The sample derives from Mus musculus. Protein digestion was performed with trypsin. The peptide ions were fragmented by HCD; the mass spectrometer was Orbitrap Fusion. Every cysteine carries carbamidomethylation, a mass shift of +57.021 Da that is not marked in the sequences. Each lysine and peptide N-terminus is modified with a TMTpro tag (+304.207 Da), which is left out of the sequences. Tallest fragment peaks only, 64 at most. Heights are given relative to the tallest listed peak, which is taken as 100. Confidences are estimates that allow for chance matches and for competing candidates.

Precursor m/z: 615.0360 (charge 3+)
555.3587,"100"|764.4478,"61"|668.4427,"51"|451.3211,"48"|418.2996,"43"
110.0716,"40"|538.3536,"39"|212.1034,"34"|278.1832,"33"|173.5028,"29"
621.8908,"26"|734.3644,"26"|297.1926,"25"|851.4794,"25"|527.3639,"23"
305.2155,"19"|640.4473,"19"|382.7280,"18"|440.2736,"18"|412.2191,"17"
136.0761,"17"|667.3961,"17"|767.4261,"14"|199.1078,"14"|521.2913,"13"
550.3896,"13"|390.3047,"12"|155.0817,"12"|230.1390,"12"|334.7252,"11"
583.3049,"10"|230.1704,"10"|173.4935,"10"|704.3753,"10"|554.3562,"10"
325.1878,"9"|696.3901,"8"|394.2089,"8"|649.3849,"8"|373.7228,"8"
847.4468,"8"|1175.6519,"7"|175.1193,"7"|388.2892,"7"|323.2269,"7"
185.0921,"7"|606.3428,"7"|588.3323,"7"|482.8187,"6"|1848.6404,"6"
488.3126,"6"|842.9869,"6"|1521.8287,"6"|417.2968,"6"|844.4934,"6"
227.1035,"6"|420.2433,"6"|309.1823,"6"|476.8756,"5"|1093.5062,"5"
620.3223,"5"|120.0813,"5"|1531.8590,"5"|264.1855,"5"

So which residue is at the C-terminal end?
K, lysine.

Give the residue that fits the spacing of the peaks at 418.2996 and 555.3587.
A residue mass of 137.0589, that of histidine (H), matches the observed gap of 137.0591.

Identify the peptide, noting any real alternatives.
IHIPGGLSPESK 99%

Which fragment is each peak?
110.07 [Imm-H] | 155.08 [int(PG)] | 185.09 [int(SP)] | 199.11 [int(PE-CO)] | 212.10 [int(PGG)] | 227.10 [int(PE)] | 278.18 [b2^2] | 305.22 [tag ion] | 325.19 [int(IPGG)] | 334.73 [b3^2] | 373.72 [y4-H2O^2] | 382.73 [y4^2] | 390.30 [a1] | 412.22 [int(PGGLS)] | 418.30 [b1] | 440.27 [b6^2] | 451.32 [y1] | 527.36 [a2] | 538.35 [y2] | 555.36 [b2] | 588.33 [y9^2] | 640.45 [a3] | 649.38 [y3-H2O] | 667.40 [y3] | 668.44 [b3] | 764.45 [y4] | 851.48 [y5] | 1175.65 [y9]

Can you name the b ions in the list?
b1, b2, b3 and b6.

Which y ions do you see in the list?
y1, y2, y3, y4, y5 and y9.